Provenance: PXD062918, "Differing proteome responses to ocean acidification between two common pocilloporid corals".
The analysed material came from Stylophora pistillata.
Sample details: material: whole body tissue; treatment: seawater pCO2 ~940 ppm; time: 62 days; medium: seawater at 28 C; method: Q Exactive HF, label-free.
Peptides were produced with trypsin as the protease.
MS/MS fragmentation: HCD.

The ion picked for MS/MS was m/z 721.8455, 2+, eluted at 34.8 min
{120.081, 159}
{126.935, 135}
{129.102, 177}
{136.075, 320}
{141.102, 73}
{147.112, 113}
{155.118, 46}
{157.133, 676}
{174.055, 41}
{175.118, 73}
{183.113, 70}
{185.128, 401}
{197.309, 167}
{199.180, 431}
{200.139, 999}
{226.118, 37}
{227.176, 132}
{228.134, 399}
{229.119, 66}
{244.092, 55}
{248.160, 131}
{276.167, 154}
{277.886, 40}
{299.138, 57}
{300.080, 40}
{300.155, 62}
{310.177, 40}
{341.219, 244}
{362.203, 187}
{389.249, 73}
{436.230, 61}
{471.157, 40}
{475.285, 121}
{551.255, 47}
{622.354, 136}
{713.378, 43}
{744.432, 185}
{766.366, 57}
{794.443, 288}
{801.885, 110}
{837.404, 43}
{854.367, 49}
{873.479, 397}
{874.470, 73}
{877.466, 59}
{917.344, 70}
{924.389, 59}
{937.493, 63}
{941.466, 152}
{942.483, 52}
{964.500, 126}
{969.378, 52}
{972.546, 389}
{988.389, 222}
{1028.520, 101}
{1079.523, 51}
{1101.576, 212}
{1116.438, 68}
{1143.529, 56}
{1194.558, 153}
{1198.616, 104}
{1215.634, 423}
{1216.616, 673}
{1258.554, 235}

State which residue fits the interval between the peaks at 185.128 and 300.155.
Spacing 115.027 -> aspartate (D), residue mass 115.027.

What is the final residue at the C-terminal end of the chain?
K = lysine.

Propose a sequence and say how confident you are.
ALDDSM(ox)ATFLNTK (99%)

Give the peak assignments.
- 120.081: Imm-F
- 129.102: y(1)-H2O
- 147.112: y(1)
- 157.133: a(2)
- 185.128: b(2)
- 248.160: y(2)
- 300.155: b(3)
- 362.203: y(3)
- 475.285: y(4)
- 622.354: y(5)
- 794.443: y(7)
- 941.466: y(8)
- 1028.520: y(9)
- 1143.529: y(10)
- 1194.558: y(11)-CH4SO
- 1258.554: y(11)
Probable second peptide in the scan: NINEVENQILTR (2+), giving y(1) 175.118, b(2) 228.134, y(2) 276.167, y(3) 389.249, y(6) 744.432, y(7) 873.479, y(8) 972.546, y(10) 1215.634